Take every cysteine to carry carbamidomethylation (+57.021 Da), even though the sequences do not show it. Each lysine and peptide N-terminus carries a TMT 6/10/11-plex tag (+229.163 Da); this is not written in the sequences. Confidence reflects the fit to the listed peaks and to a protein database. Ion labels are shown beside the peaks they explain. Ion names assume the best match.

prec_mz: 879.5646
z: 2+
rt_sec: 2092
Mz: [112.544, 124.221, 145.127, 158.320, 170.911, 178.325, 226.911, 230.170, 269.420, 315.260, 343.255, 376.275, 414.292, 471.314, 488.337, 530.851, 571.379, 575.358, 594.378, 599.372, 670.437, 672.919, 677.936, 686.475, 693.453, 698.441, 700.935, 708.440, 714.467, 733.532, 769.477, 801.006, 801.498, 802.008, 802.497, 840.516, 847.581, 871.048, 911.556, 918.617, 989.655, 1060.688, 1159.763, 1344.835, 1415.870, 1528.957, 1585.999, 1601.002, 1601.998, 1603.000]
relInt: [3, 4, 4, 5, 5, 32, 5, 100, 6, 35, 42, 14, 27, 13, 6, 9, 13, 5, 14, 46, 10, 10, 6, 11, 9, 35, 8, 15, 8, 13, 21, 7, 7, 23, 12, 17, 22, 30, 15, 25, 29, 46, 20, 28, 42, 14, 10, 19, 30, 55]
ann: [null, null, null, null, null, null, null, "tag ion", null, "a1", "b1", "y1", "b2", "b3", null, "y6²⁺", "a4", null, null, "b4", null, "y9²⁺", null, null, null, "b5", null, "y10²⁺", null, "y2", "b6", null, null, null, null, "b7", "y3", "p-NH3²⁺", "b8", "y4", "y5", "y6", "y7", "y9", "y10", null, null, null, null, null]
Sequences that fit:
1) IAGQVAAANKK | 0.99
Modifications: only the fixed ones | Calculated mass: 1757.1132 Da | Share of listed intensity explained: 68% | Bonds covered: 10 of 10 | Source protein: Small ribosomal subunit protein eS19 (RPS19, P39019) | Taxon: Homo sapiens | Order taken from the database: none

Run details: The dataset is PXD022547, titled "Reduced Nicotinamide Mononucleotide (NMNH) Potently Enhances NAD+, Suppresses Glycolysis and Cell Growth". The sample was sourced from Homo sapiens. The sample: material: cultured cells. Digestion enzyme: trypsin. Fragmentation: HCD; instrument: Orbitrap Fusion Lumos.